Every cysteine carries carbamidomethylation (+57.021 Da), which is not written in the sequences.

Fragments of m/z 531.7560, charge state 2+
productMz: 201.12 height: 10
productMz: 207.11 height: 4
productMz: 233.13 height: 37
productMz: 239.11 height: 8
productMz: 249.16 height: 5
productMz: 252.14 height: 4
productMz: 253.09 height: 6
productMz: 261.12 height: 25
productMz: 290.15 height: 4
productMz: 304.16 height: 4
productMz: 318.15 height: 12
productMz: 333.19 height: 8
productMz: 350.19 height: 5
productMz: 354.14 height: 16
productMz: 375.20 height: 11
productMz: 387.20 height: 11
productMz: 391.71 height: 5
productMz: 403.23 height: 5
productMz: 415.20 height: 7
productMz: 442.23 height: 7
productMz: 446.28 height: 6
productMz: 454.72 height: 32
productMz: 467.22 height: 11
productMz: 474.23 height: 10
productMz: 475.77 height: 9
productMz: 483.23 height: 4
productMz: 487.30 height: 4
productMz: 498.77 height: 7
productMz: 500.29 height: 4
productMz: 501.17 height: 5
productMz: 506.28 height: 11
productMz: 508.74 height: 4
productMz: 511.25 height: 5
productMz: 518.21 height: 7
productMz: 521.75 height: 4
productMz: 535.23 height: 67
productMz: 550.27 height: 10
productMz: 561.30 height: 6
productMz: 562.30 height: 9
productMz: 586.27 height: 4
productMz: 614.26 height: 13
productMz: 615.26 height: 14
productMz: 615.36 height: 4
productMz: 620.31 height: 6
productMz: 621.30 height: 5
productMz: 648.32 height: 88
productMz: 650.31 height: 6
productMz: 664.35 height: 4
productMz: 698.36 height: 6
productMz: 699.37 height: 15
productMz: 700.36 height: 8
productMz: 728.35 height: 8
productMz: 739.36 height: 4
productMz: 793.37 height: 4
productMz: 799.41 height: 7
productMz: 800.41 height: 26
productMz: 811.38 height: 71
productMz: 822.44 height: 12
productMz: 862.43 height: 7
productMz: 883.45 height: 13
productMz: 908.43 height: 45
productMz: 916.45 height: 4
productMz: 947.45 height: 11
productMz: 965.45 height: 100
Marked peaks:
- int. PY-CO, 233.13
- b3, 252.14
- int. PY, 261.12
- y2, 304.16
- int. GPY, 318.15
- y3, 375.20
- a4, 387.20
- b4, 415.20
- y7^2, 454.72
- y8-H2O^2, 474.23
- y8^2, 483.23
- y4-NH3, 518.21
- y4, 535.23
- y5, 648.32
- y6-H2O, 793.37
- y6, 811.38
- y7, 908.43
- y8-H2O, 947.45
- y8, 965.45
Match: PGPYICAER, 0.99
Molecular formula: C46H71N13O14S; Calculated mass: 1061.4964 Da; Mass error: +1.0 ppm; Matched intensity: 61%; Bond coverage: 7 of 8; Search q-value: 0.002; Precursor neutral mass: 1061.497 Da; Order not shown by the fragments: E8-R9

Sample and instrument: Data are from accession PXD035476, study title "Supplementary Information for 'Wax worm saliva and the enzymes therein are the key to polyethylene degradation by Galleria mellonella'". Derived from Galleria mellonella. Sample conditions: material: saliva; time: larva; medium: beeswax. The protease here was trypsin. The instrument was Q Exactive HF.